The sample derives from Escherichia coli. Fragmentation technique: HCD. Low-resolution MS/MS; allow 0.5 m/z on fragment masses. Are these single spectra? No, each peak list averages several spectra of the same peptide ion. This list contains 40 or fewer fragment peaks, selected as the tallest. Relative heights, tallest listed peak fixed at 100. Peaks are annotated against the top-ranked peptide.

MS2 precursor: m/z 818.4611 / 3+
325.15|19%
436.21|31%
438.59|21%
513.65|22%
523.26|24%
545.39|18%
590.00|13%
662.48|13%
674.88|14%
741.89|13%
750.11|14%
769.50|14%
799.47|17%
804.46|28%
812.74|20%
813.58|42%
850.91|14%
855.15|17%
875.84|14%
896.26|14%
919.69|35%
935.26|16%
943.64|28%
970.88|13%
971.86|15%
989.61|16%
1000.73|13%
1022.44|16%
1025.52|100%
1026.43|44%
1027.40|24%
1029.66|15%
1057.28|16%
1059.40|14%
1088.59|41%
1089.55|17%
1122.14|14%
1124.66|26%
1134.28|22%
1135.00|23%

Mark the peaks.
799.47 = y7+ | 1025.52 = y9+ +PE | 1124.66 = y10+ +V | 971.86 = y18++ | 1022.44 = y19++ +T | 813.58 = b8+ | 436.21 = b9++ +G | 989.61 = b10+ +L[Label:13C(6)] | 1088.59 = b11+ +V | 1026.43 = y9+ M+1 | 1089.55 = b11+ M+1

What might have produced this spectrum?
- NKPATLSTGL[Label:13C(6)]VIQVPEYL[Label:13C(6)]SPGEK (99%)

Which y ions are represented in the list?
y7, y9, y10, y18 and y19.

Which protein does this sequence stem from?
Elongation factor P-like protein (yeiP, P0A6N8), residues 153 to 175.

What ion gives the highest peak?
That's y9+ at m/z 1025.52, in other words the last 9 residues (PEYLSPGEK), charge 1+.

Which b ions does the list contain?
b8, b9, b10 and b11.